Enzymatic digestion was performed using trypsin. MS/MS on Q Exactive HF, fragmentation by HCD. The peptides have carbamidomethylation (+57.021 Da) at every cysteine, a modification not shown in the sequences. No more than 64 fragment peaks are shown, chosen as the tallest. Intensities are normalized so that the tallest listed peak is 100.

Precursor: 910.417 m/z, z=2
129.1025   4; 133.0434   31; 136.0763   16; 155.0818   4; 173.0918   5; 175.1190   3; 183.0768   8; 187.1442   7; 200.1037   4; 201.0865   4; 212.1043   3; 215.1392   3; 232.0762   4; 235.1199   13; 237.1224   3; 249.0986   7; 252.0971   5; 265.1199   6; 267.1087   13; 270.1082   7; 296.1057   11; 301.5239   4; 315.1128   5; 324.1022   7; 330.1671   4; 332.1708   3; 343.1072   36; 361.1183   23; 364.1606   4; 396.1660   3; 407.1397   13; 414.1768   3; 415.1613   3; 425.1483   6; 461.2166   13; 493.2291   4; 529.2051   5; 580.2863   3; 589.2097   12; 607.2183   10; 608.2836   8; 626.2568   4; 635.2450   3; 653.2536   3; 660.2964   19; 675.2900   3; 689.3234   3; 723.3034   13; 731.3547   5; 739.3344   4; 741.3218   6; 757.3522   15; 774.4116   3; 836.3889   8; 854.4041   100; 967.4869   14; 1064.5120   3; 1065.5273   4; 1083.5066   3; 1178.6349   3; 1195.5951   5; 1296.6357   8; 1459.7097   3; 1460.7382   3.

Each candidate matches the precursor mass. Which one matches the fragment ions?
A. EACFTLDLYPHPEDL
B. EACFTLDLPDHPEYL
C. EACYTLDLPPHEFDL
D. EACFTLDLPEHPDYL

EACYTLDLPPHEFDL, option C. Matches (b and y ions) = 3 for A, 3 for B, 9 for C and 3 for D.

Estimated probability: 99%
Identified fragments: 854.4041 y7, 343.1072 b3-H2O, 133.0434 immonium C(cam), 361.1183 b3, 660.2964 y5, 136.0763 immonium Y, 757.3522 y6, 967.4869 y8, 267.1087 internal-HE, 407.1397 internal-CYT-H2O, 723.3034 internal-PPHEFD, 235.1199 internal-PH, 461.2166 internal-PPHE, 296.1057 internal-CY-CO, 607.2183 b5-H2O, 836.3889 y7-H2O, 183.0768 b2-H2O, 1296.6357 y11, 608.2836 internal-PPHEF, 324.1022 internal-CY, 187.1442 internal-TL-CO, 249.0986 internal-HE-H2O, 425.1483 internal-CYT, 265.1199 internal-YT, 1195.5951 y10, 173.0918 a2, 529.2051 internal-HEFD, 739.3344 y6-H2O, 493.2291 internal-YTLD, 201.0865 b2, 232.0762 internal-AC, 364.1606 internal-PHE, 330.1671 internal-TLD, 626.2568 internal-PHEFD, 1459.7097 y12, 215.1392 internal-TL, 1064.5120 y9-H2O, 237.1224 internal-YT-CO, 332.1708 internal-PPH, 396.1660 internal-HEF-H2O, 414.1768 internal-HEF